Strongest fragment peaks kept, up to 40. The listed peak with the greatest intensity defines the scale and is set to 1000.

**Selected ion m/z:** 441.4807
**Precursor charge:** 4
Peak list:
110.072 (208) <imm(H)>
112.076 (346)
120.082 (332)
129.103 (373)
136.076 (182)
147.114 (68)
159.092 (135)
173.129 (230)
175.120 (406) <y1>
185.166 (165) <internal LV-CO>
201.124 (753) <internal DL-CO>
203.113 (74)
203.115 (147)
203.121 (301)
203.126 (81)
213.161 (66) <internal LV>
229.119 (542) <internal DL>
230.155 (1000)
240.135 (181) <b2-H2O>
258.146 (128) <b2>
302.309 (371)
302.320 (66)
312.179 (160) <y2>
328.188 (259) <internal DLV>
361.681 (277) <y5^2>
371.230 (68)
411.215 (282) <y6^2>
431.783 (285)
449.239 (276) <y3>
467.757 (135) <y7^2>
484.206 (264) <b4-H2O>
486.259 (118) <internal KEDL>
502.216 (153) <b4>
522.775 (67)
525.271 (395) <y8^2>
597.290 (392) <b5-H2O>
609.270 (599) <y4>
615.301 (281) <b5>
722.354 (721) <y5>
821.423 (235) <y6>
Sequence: EKEDLVDLVLC(+57.02)HHR
Confidence: 99%
PTMs: carbamidomethylation on C11
Molecular formula: C75H123N23O24S
Calculated monoisotopic mass: 1761.8832 Da
Error: +5.9 ppm
Backbone bonds with an ion: 11 of 13
Protein's organism: Bos taurus
Measured neutral mass: 1761.894 Da
Residues whose order the peaks leave open: E1-K2, E3-D4

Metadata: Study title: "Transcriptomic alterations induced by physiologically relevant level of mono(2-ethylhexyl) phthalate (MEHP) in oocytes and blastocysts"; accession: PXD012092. The sample analysed here came from Bos taurus. Conditions of this sample: material: in vitro matured oocytes (pool of 200). Protein digestion was performed with trypsin. MS/MS acquired on Q Exactive.